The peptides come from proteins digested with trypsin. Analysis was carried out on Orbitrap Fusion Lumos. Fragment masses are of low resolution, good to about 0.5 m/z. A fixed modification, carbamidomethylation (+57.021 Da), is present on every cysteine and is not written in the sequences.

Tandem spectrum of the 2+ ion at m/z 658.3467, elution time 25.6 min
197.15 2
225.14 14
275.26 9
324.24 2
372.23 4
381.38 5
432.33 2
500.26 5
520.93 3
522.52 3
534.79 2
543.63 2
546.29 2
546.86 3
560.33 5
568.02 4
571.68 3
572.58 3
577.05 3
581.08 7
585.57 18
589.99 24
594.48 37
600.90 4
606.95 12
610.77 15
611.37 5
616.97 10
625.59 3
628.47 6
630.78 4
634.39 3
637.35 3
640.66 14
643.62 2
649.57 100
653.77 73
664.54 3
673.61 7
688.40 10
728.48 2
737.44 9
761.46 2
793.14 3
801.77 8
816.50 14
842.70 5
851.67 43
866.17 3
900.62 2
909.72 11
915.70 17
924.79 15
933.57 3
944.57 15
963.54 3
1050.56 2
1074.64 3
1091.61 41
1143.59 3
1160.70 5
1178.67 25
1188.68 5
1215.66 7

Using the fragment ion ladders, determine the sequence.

With m/z 658.3467 and charge 2+, the precursor has a neutral mass of 1314.679 Da.

The y ions, taken from the C-terminus, build up from water plus a proton (19.018):
y(n) 432.33: +413.31 = a stretch of undetermined residues
y(n) 560.33: +128.00 = K/Q
y(n) 688.40: +128.07 = K/Q
y(n) 816.50: +128.10 = K/Q
y(n) 944.57: +128.07 = K/Q
y(n) 1091.61: +147.04 = F
y(n) 1178.67: +87.06 = S
Subtracting the last y ion from MH+: 137.02 = H

b ions: N-terminus first, starting mass one proton (1.007):
b2 225.14: +224.13 = a gap that may be H + S (this step gives no order)
b3 372.23: +147.09 = F
b4 500.26: +128.03 = K/Q
b5 628.47: +128.21 = K/Q

Combined: HSF(K/Q)(K/Q)(K/Q)(K/Q)<413.31>. These steps give only the mass of each gap.

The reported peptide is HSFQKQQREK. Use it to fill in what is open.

413.31 Da is REK, whose residues add up to 413.239.
Peptide mass: 1314.679 Da (calculated).

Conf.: confident, 99%
Fragment ions: 432.33 = y3; 560.33 = y4; 688.40 = y5; 816.50 = y6; 944.57 = y7; 1091.61 = y8; 546.29 = y8^2+; 1178.67 = y9; 589.99 = y9^2+; 225.14 = b2; 372.23 = b3; 500.26 = b4; 628.47 = b5; 585.57 = b9^2+; 1074.64 = y8-NH3; 1160.70 = y9-H2O; 611.37 = b5-NH3; 197.15 = a2; 649.57 = parent-H2O^2+